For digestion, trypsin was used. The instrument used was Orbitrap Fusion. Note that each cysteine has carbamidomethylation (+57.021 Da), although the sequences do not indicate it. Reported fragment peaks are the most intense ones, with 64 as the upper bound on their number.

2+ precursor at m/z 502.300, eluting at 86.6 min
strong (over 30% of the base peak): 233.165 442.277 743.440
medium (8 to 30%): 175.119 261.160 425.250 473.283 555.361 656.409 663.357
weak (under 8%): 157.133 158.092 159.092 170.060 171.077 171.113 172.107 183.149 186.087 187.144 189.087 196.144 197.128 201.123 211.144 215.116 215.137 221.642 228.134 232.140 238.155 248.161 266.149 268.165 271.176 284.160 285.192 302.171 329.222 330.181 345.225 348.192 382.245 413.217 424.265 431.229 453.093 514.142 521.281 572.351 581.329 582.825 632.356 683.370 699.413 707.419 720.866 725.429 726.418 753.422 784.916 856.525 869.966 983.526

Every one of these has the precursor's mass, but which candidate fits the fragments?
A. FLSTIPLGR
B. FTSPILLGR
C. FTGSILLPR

Candidate A. Matched b and y ions per candidate: 11 for A, 4 for B and 2 for C.

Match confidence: 99%
Annotated peaks: 158.09 = y1-NH3+ | 171.08 = internal-ST-H2O | 171.11 = internal-LG | 175.12 = y1+ | 183.15 = internal-IP-CO | 189.09 = internal-ST | 201.12 = internal-LS | 211.14 = internal-IP | 215.12 = y2-NH3+ | 221.64 = y4++ | 232.14 = y2+ | 233.17 = a2+ | 261.16 = b2+ | 268.17 = internal-PLG | 284.16 = internal-LST-H2O | 302.17 = internal-LST | 330.18 = b3-H2O+ | 345.23 = y3+ | 348.19 = b3+ | 424.27 = y4-H2O+ | 425.25 = y4-NH3+ | 431.23 = b4-H2O+ | 442.28 = y4+ | 555.36 = y5+ | 656.41 = y6+ | 725.43 = y7-H2O+ | 726.42 = y7-NH3+ | 743.44 = y7+ | 856.53 = y8+